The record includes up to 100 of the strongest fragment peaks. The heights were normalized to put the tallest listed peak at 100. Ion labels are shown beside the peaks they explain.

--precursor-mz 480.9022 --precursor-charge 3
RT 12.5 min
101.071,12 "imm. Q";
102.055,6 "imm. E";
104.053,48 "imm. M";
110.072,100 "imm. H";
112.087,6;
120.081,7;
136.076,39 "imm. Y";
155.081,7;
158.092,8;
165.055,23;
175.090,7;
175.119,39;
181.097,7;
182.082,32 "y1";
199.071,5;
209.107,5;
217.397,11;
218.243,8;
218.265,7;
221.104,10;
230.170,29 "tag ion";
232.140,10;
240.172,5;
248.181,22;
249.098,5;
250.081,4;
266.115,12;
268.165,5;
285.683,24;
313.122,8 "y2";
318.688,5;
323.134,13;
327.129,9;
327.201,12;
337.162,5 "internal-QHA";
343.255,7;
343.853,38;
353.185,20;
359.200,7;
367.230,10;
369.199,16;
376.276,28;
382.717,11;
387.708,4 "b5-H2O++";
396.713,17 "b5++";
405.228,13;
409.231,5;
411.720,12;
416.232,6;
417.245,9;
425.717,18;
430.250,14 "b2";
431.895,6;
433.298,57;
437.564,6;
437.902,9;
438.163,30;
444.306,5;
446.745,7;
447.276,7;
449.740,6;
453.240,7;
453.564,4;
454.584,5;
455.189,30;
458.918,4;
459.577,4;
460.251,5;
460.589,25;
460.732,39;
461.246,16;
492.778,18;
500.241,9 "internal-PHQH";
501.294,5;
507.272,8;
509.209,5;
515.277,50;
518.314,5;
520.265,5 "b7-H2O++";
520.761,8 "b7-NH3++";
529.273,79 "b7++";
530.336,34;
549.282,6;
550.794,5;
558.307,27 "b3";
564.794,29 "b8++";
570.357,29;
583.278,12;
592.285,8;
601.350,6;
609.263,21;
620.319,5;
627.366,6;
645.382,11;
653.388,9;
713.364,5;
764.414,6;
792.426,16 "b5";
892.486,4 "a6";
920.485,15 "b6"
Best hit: (tmt)-AEQPHQHAMY 0.99
Modified residues: a TMT 6/10/11-plex tag on the N-terminus | Cleavages seen: 7 of 9 | Protein: Insulin-degrading enzyme (Ide, P35559) | Organism: Rattus norvegicus | Precursor neutral mass: 1439.685 Da

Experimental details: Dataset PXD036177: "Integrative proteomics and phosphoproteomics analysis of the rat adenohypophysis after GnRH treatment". The sample is from Rattus norvegicus. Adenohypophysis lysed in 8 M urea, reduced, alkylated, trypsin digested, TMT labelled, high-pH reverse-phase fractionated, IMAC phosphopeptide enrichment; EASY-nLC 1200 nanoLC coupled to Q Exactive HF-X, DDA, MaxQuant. Sample conditions: material: adenohypophysis; multiplexed conditions: negative control and GnRH (gonadorelin) treated. Digestion of the proteins employed trypsin. Fragmentation used: HCD.